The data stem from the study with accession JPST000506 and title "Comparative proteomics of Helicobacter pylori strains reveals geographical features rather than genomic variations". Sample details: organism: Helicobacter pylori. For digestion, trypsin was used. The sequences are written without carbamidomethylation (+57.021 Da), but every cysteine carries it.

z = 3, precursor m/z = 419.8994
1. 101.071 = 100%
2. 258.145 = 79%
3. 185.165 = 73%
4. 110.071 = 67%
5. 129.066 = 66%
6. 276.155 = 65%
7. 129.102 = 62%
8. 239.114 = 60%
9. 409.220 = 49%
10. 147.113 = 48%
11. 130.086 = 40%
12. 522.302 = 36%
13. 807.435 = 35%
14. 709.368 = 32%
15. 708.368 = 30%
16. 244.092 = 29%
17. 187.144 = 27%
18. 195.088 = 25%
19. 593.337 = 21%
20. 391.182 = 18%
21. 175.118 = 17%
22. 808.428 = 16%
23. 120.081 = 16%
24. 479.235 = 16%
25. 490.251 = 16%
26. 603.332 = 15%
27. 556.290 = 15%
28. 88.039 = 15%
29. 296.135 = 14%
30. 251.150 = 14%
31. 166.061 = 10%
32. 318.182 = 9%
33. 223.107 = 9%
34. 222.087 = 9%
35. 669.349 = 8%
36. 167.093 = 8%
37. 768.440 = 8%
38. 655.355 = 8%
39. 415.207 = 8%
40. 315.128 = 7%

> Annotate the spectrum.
{"y1+": 147.113, "y2+": 276.155, "y3+": 391.182, "y4+": 490.251, "y5+": 603.332, "b6+": 655.355, "b7+": 768.440, "b10++": 556.290, "y1-H2O+": 129.102, "y1-NH3+": 130.086, "y2-H2O+": 258.145, "a2+": 185.165, "int. HG-CO": 167.093, "int. HG": 195.088, "int. TH": 239.114, "int. THG": 296.135, "int. GFI": 318.182, "int. ITHG": 409.220, "immonium D": 88.039, "immonium H": 110.071, "immonium F": 120.081}

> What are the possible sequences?
  VITHGFIVDEK: confident, 99%

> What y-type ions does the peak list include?
y1, y2, y3, y4 and y5.

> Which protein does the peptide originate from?
Isoleucine--tRNA ligase (ileS, P56456, Helicobacter pylori), residues 597 to 607.

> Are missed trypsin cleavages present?
Zero missed sites.